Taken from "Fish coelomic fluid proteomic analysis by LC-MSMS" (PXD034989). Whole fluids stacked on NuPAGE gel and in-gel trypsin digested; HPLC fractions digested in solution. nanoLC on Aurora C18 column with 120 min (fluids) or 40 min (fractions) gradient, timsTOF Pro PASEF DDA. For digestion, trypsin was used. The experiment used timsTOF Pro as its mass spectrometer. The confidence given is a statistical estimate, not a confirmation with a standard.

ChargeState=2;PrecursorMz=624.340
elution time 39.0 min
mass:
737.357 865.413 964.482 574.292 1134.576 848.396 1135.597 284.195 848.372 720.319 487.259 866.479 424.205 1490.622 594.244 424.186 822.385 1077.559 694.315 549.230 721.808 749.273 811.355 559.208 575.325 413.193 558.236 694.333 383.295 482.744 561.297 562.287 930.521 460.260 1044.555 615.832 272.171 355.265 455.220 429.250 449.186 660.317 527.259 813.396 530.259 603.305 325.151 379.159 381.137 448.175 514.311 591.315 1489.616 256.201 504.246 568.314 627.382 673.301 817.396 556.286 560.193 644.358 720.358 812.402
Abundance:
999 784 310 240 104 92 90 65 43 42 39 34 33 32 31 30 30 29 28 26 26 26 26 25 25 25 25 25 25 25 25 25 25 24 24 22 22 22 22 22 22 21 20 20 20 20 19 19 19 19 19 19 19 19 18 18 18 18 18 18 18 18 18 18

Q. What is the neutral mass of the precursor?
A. Multiplying (m/z − 1.00728) by 2 gives a neutral mass of 1246.665 Da.

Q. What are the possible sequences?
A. IGLVQYSNTPR (near certain, 99%)

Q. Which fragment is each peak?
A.
ion	m/z
y6	737.357
y7	865.413
y8	964.482
y5	574.292
y10	1134.576
b3	284.195
y4	487.259
y7-H2O++	424.205
y9	1077.559
y8++	482.744
y2	272.171
internal QYS	379.159
a3	256.201
y5-H2O	556.286

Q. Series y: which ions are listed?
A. y2, y4, y5, y6, y7, y8, y9 and y10.

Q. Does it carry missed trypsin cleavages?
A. None present.

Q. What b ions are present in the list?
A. b3.

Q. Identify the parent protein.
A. VWFA domain-containing protein (GSONMT00052734001, A0A060YV78, Oncorhynchus mykiss), residues 73 to 83 (other genes whose proteins hold it: 4).